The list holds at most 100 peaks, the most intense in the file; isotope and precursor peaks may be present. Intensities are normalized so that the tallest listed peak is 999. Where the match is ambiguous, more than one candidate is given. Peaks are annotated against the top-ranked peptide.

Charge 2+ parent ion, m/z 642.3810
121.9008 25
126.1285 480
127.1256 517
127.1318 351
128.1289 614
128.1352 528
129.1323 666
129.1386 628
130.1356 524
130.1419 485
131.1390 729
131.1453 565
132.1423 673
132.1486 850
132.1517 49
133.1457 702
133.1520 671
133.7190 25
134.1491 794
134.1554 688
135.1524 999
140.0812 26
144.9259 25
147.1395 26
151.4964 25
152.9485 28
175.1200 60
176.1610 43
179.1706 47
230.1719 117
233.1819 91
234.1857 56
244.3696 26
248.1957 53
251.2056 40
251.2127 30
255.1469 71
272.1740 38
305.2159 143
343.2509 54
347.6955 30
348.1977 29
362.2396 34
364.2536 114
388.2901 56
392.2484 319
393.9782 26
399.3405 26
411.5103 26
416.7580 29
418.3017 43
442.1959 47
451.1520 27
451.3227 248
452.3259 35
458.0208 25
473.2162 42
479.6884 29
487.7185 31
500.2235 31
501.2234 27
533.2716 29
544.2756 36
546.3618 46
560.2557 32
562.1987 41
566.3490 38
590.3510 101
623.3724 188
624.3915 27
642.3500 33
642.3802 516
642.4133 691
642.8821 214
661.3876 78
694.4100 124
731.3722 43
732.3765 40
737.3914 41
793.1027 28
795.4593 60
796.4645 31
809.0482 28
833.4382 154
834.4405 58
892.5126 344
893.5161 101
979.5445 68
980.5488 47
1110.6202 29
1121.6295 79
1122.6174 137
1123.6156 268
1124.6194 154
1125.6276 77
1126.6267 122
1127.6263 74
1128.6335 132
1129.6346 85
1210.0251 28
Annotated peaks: y1 +K(+304.21) at 451.32, y2 +D at 566.35, y3 +G at 623.37, y4 +A at 694.41, y5 +T at 795.46, y6 +P at 892.51, b1 +(+304.21)-S at 392.25, b3 +PT at 590.35, b4 +A at 661.39, b6 +GD at 833.44, a1 at 364.25, precursor^2 at 642.38, internal PTAGD at 442.20, tag ion at 305.22, reporter at 126.13, reporter at 127.13, reporter at 127.13, reporter at 128.13, reporter at 128.14, reporter at 129.13, reporter at 129.14, reporter at 130.14, reporter at 130.14, reporter at 131.14, reporter at 131.15, reporter at 132.14, reporter at 132.15, reporter at 132.15, reporter at 133.15, reporter at 133.15, reporter at 134.15, reporter at 134.16, reporter at 135.15, y1 M+1 at 452.33, precursor^2 M+1 at 642.88, y5 M+1 at 796.46, b6 M+1 at 834.44, y6 M+1 at 893.52
Putative peptide: (+304.21)-SPTAGDK(+304.21)
Certainty: 0.99
PTMs: a TMTpro tag on the N-terminus and a TMTpro tag on K7 | Chemical formula: C43[13C]14H96N10[15N]4O18 | Theoretical neutral mass: 1282.7378 Da | Share of listed intensity explained: 79% | Bonds covered: 6 of 6 | Protein match: Sodium/potassium/calcium exchanger 2 (Slc24a2, Q8BUN9) | Protein positions: 312-318 | Residues whose order the peaks leave open: none

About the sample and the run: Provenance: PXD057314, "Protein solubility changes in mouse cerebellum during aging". Sampled organism(s): Mus musculus. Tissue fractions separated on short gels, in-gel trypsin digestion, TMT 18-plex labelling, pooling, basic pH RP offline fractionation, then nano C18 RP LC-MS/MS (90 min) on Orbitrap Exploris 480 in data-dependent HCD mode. Recorded for this sample: run type: fraction series; material: cerebellum; fraction: 64. The peptides result from digestion with trypsin. Instrument used: Orbitrap Exploris 480. Fragmentation used: HCD.